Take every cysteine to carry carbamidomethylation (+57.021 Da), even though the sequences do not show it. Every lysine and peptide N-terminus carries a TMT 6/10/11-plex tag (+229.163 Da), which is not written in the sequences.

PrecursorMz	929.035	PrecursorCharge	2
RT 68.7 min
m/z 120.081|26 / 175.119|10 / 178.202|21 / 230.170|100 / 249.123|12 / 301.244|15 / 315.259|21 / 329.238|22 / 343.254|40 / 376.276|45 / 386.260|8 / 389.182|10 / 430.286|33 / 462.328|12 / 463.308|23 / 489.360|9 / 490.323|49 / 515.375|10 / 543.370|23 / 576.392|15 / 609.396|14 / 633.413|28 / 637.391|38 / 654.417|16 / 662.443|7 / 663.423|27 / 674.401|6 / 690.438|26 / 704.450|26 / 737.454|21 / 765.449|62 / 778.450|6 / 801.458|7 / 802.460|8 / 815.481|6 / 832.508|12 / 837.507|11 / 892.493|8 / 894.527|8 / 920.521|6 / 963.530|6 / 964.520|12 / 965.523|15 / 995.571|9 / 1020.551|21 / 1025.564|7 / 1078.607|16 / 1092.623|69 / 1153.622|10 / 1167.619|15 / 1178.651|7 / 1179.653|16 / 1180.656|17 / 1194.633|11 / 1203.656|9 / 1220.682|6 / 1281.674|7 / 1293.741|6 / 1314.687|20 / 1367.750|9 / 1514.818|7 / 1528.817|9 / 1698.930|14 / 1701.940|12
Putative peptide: LFFQPYQAGLSK 99%
Intensity explained: 58%
Bonds covered: 11 of 11
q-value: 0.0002
Protein match: Ubiquitin-like modifier-activating enzyme 5 (Uba5, Q8VE47)
Location: 114-125
Protein's organism: Mus musculus
Stretches of unproven order: none
Peak annotations:
imm. F	120.08
whole tag	230.17
a1	315.26
b1	343.25
y1	376.28
internal QPY	389.18
a2	462.33
y2	463.31
b2	490.32
y3	576.39
a3	609.40
y4	633.41
b3	637.39
y5	704.45
a4	737.45
b4	765.45
y6-NH3	815.48
y6	832.51
precursor-NH3^2	920.52
y7	995.57
b6	1025.56
y8	1092.62
b7	1153.62
y9-NH3	1203.66
y9	1220.68
b9	1281.67
y10	1367.75
y11	1514.82

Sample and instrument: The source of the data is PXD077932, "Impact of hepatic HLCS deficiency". The analysed material came from Mus musculus. Experimental condition: run type: fraction series; material: liver; genotype: Hlcs floxed; time: 24 h fasted; tmt mix: eGFP-injected control and iCre-injected Hlcs liver knockout; fraction: 24. Digestion enzyme: trypsin. Spectra were recorded on Orbitrap Fusion Lumos using HCD fragmentation.